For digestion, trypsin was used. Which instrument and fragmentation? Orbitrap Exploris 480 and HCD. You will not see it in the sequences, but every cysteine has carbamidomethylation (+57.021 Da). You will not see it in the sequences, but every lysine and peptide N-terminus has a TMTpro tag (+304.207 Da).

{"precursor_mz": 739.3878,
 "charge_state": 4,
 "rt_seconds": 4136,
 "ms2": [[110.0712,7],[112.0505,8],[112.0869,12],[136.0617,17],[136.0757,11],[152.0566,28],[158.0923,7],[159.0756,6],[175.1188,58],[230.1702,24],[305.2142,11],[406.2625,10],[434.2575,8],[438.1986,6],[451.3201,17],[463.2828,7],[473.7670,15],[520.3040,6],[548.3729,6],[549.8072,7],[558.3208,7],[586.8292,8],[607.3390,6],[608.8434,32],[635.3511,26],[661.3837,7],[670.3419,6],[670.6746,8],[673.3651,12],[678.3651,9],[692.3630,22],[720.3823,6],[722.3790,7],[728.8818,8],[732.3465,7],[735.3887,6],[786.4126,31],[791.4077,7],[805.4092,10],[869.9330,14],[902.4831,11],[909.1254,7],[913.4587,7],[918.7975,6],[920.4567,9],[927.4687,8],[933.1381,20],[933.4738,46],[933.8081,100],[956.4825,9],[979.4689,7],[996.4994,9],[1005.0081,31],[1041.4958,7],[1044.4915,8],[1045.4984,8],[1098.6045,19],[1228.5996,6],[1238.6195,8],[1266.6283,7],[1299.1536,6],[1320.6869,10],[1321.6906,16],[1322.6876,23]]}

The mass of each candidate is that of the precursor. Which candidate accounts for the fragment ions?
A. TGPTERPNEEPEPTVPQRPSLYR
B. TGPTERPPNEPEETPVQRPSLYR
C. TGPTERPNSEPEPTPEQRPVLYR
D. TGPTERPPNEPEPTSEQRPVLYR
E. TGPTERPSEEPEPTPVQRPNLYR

Answer B: TGPTERPPNEPEETPVQRPSLYR.

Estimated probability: 99%
Peak assignments: 112.0869 -> immonium R-NH3, 136.0757 -> immonium Y, 158.0923 -> y1-NH3, 175.1188 -> y1, 305.2142 -> intact tag, 406.2625 -> b1, 438.1986 -> int. PPNE, 463.2828 -> b2, 473.7670 -> b6(2+), 549.8072 -> y9-NH3(2+), 558.3208 -> y9(2+), 608.8434 -> y10(2+), 635.3511 -> y5, 661.3837 -> b4, 670.3419 -> y17(3+), 670.6746 -> y17(3+) M+1, 673.3651 -> y11(2+), 692.3630 -> b10(2+), 722.3790 -> y18(3+), 728.8818 -> y12-H2O(2+), 786.4126 -> y13(2+), 805.4092 -> b12(2+), 869.9330 -> b13(2+), 902.4831 -> y7-NH3, 920.4567 -> b14(2+), 927.4687 -> b22(3+), 956.4825 -> y16(2+), 996.4994 -> y17-NH3(2+), 1005.0081 -> y17(2+), 1098.6045 -> y9-NH3, 1266.6283 -> y22-NH3(2+)